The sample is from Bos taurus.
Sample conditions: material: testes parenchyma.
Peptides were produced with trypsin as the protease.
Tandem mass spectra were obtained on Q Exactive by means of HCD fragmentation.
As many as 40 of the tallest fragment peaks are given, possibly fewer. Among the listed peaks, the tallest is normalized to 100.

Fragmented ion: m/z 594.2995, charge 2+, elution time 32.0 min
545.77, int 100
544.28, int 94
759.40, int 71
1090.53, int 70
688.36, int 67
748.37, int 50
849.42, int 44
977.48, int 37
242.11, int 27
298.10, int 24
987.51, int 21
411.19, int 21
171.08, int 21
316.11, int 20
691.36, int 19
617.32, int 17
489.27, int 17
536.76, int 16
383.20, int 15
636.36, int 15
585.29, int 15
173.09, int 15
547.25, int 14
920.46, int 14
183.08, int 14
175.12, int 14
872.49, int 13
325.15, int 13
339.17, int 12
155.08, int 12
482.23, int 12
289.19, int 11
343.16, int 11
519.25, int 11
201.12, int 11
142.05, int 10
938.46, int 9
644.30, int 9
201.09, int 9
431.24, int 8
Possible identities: {"EADLAAQAEAAK": "very high"}
PTMs: none; Chemical formula: C49H82N14O20; Precursor error: +1.2 ppm; Cleavages seen: 7 of 11; Protein: Large ribosomal subunit protein uL11m (MRPL11, Q2YDI0); Residues: 180-191; Precursor neutral mass: 1186.584 Da; Order not shown by the fragments: E1-A2, A8-E9, A10-K12
Assignments:
173.09 a2
183.08 b2-H2O
201.09 b2
201.12 y2-NH3
289.19 y3
298.10 b3-H2O
316.11 b3
343.16 int(AEAA)
411.19 b4-H2O
482.23 b5-H2O
489.27 y5
617.32 y6
688.36 y7
759.40 y8
872.49 y9
987.51 y10